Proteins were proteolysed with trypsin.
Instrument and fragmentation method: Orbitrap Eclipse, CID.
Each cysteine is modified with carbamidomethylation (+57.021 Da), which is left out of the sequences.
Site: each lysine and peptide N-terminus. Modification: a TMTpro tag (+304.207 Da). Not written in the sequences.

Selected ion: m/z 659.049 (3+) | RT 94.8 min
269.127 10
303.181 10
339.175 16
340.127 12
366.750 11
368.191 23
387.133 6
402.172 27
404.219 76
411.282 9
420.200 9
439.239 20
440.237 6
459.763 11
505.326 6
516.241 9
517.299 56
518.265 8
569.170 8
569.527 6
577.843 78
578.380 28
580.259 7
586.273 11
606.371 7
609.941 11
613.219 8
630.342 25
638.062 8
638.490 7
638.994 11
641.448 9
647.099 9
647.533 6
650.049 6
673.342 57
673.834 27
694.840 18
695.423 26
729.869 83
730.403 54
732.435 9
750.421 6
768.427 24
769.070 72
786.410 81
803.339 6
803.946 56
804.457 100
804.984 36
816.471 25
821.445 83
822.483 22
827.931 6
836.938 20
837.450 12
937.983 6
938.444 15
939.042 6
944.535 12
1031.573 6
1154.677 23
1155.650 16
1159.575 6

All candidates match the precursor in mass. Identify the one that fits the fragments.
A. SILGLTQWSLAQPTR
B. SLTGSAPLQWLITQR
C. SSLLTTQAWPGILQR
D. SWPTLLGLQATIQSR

Choice B (SLTGSAPLQWLITQR). Ion types: b and y; matched: 1 for A, 12 for B, 1 for C and 0 for D.

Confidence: 0.99
Fragment assignments:
  303.181 y2
  404.219 y3
  517.299 y4
  816.471 y6
  944.535 y7
  1154.677 y9
  577.843 y9++
  505.326 b2
  606.371 b3
  750.421 b5
  821.445 b6
  1031.573 b8
  732.435 b5-H2O
  578.380 a3